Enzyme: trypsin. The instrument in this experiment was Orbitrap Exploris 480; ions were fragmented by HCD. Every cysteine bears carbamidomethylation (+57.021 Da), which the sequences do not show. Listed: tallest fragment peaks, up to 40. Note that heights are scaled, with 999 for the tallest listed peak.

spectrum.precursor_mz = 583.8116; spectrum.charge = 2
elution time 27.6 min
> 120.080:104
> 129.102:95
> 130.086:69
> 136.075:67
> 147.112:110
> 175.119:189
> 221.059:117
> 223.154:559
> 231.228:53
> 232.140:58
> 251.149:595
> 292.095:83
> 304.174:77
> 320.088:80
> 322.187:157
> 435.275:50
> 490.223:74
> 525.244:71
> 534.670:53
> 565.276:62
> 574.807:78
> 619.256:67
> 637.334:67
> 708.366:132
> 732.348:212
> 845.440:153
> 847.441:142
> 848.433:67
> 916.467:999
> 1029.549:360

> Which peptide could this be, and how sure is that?
HLAILEEEGR (prob. 99%)

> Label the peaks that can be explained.
y8 at 916.467, b2 at 251.149, a2 at 223.154, y9 at 1029.549, y6 at 732.348, y1 at 175.119, b3 at 322.187, y7 at 845.440, p-18^2 at 574.807, b3-18 at 304.174, y4 at 490.223, y5 at 619.256, y2 at 232.140, b4 at 435.275

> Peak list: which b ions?
b2, b3 and b4.

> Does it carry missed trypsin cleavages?
None.